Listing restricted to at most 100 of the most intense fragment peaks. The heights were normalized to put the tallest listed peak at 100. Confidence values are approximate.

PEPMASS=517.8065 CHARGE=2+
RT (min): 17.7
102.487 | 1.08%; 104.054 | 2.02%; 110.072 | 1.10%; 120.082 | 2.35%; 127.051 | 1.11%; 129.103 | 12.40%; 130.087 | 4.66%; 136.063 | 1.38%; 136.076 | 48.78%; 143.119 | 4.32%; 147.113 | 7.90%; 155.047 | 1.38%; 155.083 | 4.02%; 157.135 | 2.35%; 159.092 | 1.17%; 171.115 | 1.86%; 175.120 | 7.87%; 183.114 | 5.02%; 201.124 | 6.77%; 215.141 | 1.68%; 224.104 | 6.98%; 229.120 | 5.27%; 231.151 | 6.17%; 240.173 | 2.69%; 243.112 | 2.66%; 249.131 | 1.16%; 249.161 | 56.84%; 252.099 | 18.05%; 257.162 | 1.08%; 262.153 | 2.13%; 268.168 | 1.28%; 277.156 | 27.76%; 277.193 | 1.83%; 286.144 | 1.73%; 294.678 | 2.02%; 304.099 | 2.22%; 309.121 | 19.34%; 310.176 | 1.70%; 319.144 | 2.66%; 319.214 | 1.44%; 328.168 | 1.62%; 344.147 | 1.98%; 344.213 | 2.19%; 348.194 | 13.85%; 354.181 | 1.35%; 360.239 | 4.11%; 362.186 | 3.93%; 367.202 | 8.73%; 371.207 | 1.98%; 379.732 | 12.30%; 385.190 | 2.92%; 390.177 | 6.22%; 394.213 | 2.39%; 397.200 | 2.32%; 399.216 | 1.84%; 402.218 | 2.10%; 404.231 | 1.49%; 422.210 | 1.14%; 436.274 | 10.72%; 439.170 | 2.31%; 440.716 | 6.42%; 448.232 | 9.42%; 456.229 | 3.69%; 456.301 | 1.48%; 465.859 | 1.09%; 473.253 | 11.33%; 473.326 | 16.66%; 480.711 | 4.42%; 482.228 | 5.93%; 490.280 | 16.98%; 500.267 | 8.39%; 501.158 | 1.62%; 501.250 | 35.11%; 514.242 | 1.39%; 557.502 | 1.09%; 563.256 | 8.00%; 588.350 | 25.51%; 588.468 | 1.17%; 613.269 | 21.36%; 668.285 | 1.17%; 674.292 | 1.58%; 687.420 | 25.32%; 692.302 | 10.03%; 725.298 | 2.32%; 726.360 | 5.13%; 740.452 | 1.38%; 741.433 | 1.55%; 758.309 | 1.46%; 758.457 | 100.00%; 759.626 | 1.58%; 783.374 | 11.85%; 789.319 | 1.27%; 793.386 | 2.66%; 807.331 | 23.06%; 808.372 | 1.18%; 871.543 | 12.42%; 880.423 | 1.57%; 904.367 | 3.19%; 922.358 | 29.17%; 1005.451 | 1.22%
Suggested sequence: YLAVDLGKR (confidence 0.99)
PTMs: none | Formula: C47H79N13O13 | Protein: Enoyl-[acyl-carrier-protein] reductase [NADH] (C3Y92_12170, A0A4P6HMS4) | Location: 170-178 | Precursor neutral mass: 1033.598 Da
Fragment matches:
136.076	imm(Y)
143.119	AV-CO internal
171.115	AV internal
175.120	y1
201.124	DL-CO internal
229.120	DL internal
249.161	a2
277.156	b2
286.144	AVD internal
294.678	y5^2
344.213	y6^2
348.194	b3
360.239	y3
379.732	y7^2
436.274	y8^2
473.326	y4
588.350	y5
687.420	y6
740.452	y7-H2O
741.433	y7-NH3
758.457	y7
871.543	y8

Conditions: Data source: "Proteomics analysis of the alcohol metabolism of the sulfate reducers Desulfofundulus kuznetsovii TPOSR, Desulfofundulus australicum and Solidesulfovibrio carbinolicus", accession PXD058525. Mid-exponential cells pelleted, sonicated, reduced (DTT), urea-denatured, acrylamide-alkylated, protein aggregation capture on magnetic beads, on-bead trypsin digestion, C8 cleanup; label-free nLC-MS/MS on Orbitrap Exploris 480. Recorded for this sample: material: cells; genotype: wild type; treatment: electron donor: ethanol; dose: 20 mM; medium: sulfate basal medium with cobalt and vitamin B12; time: mid-exponential phase. The enzyme used for digestion was trypsin. Fragmentation: HCD; instrument: Orbitrap Exploris 480.